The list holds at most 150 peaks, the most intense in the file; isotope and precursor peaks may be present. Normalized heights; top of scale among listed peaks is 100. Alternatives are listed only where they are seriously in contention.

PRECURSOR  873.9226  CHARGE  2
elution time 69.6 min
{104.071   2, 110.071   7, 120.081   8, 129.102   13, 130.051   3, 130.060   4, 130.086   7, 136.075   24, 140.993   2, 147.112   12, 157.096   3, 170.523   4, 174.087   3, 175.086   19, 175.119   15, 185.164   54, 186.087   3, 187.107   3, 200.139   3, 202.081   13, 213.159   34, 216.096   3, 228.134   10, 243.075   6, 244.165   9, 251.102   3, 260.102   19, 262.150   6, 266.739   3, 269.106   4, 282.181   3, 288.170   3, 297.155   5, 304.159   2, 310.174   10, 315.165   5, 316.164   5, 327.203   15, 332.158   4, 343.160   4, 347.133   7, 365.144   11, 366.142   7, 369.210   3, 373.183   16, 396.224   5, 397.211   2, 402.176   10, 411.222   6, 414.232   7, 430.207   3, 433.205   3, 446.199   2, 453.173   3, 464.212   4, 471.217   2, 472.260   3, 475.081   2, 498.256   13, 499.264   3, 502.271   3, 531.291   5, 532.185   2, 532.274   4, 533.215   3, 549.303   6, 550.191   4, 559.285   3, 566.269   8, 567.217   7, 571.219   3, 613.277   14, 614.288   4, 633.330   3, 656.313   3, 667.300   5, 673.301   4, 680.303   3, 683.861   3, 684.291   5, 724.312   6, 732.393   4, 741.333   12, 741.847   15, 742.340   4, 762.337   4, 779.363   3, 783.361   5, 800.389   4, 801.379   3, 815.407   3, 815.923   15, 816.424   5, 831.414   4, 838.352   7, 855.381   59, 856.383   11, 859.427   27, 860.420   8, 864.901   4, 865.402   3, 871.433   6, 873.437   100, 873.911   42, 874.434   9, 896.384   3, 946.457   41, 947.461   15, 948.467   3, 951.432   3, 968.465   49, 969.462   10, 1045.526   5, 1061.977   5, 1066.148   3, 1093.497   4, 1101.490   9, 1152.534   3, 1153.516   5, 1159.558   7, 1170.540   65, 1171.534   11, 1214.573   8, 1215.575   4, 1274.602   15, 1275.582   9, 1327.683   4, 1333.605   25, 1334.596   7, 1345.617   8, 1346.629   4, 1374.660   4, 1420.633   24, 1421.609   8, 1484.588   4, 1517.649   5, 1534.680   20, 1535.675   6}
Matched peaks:
y1-H2O	129.10
y1-NH3	130.09
Imm-Y	136.08
y1	147.11
int NS-CO	174.09
a2	185.16
int LN-CO	200.14
int NS	202.08
b2	213.16
int LN	228.13
int SY	251.10
int W(ox)I-CO	288.17
int LNS-H2O	297.16
y2	310.17
int LNS	315.17
int W(ox)I	316.16
b3	327.20
int NSY-H2O	347.13
int NSY	365.14
int YW(ox)	366.14
b4-H2O	396.22
b4-NH3	397.21
y3	411.22
b4	414.23
int W(ox)IN	430.21
int SYW(ox)	453.17
int INQD	471.22
y4	498.26
b5-H2O	559.29
int NSYW(ox)	567.22
y5	613.28
y10²⁺	667.30
y6-NH3	724.31
y6	741.33
y6 M+1	742.34
b6-NH3	762.34
b6	779.36
y7-NH3	838.35
y7	855.38
y7 M+1	856.38
parent-H2O²⁺	864.90
parent-H2O²⁺ M+1	865.40
parent²⁺	873.91
y8-NH3	951.43
y8	968.47
y8 M+1	969.46
y9-H2O	1152.53
y9-NH3	1153.52
y9	1170.54
y9 M+1	1171.53
y10	1333.61
y11	1420.63
y12-NH3	1517.65
y12	1534.68
y12 M+1	1535.68
Shortlist: {"VLNSYW(ox)INQDSTYK": "90%"}
Molecular formula: C79H115N19O26
Monoisotopic mass: 1745.8261 Da
Error: +2.6 ppm
Cleavages seen: 12 of 13
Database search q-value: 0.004
Protein match: Ribosomal protein L15 (AXG93_1130s1390, A0A176VJD1)
Protein positions: 115-128
Organism: Marchantia polymorpha
Precursor neutral mass: 1745.831 Da
Order taken from the database: V1-L2

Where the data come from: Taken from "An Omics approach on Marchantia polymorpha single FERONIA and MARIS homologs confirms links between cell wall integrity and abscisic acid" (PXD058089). The origin of the sample is Marchantia polymorpha. The sample: run type: fraction series; material: thallus with rhizoids; pooled conditions: Tak-1, Tak-2, Mpfer-1, Mpmri-1; extract: strong cation exchange fractionation; fraction: SCX fraction 6. Digested with trypsin. Data were collected with HCD fragmentation on Q Exactive Plus.